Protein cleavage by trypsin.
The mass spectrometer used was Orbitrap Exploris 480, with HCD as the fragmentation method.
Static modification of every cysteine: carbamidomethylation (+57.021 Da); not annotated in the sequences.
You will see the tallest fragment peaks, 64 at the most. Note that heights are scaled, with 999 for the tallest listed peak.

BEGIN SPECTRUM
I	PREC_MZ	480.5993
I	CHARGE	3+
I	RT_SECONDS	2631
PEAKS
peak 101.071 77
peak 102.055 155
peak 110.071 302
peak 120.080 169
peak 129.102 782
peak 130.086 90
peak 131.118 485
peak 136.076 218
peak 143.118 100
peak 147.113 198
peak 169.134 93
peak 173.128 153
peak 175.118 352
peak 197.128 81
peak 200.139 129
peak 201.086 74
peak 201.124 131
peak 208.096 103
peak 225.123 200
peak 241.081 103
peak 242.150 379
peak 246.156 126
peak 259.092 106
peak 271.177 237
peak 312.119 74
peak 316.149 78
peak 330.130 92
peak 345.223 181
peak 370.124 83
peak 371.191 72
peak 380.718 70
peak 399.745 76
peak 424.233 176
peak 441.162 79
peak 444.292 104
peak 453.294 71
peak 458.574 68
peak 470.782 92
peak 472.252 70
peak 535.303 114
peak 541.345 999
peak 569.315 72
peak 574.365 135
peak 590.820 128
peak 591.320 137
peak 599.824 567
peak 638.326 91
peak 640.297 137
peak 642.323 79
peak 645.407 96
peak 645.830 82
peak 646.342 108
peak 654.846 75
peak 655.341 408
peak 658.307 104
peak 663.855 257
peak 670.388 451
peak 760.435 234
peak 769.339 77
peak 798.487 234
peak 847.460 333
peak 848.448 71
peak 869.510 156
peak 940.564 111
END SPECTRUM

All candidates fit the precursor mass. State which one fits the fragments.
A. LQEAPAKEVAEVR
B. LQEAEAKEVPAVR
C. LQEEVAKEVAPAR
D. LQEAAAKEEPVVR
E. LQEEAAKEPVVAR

E: LQEEAAKEPVVAR. b and y ions that find a matching peak: 6 for A, 13 for B, 9 for C, 6 for D and 17 for E.

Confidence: firm
Explained peaks: 101.07 = imm Q, 102.06 = imm E, 169.13 = PV-CO internal, 175.12 = y1, 197.13 = PV internal, 200.14 = AK internal, 201.09 = EA internal, 225.12 = b2-NH3, 241.08 = EE-H2O internal, 242.15 = b2, 246.16 = y2, 259.09 = EE internal, 271.18 = y5²⁺, 312.12 = EEA-H2O internal, 330.13 = EEA internal, 345.22 = y3, 371.19 = b3, 399.75 = y7²⁺, 444.29 = y4, 470.78 = y9²⁺, 535.30 = y10²⁺, 541.35 = y5, 590.82 = y11-H2O²⁺, 591.32 = y11-H2O²⁺ 13C, 599.82 = y11²⁺, 654.85 = y12-H2O²⁺, 655.34 = y12-NH3²⁺, 663.86 = y12²⁺, 670.39 = y6, 798.49 = y7, 869.51 = y8, 940.56 = y9